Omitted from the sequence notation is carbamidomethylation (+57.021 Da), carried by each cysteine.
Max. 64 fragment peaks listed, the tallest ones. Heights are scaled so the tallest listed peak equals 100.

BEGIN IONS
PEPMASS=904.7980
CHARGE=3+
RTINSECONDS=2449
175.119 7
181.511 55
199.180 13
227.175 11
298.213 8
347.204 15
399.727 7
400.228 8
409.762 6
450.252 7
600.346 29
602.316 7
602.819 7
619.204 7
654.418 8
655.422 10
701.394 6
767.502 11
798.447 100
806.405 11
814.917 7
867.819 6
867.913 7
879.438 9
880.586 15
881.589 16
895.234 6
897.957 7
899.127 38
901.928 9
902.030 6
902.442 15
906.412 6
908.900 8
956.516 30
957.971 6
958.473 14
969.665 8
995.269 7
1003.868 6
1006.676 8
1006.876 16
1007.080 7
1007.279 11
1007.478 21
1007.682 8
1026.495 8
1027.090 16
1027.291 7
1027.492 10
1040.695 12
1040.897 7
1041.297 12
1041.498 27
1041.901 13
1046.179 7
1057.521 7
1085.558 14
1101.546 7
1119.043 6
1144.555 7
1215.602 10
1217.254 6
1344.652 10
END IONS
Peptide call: GLKELLLIECEAEEEGTPTPGVATR (very likely)
Modifications: only the fixed ones
Chemical formula: C116H194N30O42S
Calculated mass: 2711.3688 Da
Precursor error: +1.3 ppm
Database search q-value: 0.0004
Neutral mass: 2711.372 Da
Order not fixed by the main ion series: G1-L6, E9-E14, P20-V22, A23-T24
Annotated peaks: 798.447: y8+, 899.127: prec-NH3+++, 956.516: y10+, 600.346: y6+, 881.589: b8+ M+1, 880.586: b8+, 347.204: y3+, 1085.558: y11+, 958.473: b17++ M+1, 767.502: b7+, 654.418: b6+, 399.727: y8++, 450.252: y9++, 175.119: y1+, 957.971: b17++, 701.394: y7+

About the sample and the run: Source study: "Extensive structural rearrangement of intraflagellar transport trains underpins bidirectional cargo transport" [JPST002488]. Sample: Chlamydomonas reinhardtii. Sample conditions: strain: CC-4422 (dhc1b-3, mt+); genotype: dhc1b-3 temperature-sensitive dynein-2 heavy chain mutant; material: cilia; treatment: 34 °C for 10 hours, in situ DSSO cross-linking; medium: Tris-acetate-phosphate (TAP); extract: DSSO cross-linked peptides, size exclusion chromatography fraction; fraction: SEC A4. The digestion used trypsin. The peptides were measured on Orbitrap Eclipse.